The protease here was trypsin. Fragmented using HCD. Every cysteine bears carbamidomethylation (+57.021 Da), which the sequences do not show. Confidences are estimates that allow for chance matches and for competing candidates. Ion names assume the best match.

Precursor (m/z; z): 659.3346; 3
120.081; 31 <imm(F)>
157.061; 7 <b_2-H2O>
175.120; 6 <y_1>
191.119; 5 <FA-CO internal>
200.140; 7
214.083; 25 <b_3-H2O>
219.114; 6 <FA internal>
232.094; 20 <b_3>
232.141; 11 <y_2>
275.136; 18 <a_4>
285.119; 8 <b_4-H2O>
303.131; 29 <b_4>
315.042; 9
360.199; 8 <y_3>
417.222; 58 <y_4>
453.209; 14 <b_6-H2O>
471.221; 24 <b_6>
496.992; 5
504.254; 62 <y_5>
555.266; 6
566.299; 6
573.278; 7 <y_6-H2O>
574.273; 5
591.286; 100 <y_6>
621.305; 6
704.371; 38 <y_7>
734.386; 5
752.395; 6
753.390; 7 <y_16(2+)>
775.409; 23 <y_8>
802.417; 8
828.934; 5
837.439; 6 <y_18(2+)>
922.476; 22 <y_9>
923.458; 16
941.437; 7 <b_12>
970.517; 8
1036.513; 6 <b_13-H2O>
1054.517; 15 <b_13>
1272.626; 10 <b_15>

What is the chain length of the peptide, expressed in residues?
Residue count: 22.

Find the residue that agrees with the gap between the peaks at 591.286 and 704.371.
Observed difference: 113.085. Matching residue: leucine or isoleucine (L/I). Residue mass: 113.084.

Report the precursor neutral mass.
The expression (m/z − 1.00728) × 3 evaluates to 1974.982 Da.

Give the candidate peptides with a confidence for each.
SSGAPAPGSGATIFALSSGQGR (prob. 0.99)

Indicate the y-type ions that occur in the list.
y1, y2, y3, y4, y5, y6, y7, y8, y9, y16 and y18.

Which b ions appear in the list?
b3, b4, b6, b12, b13 and b15.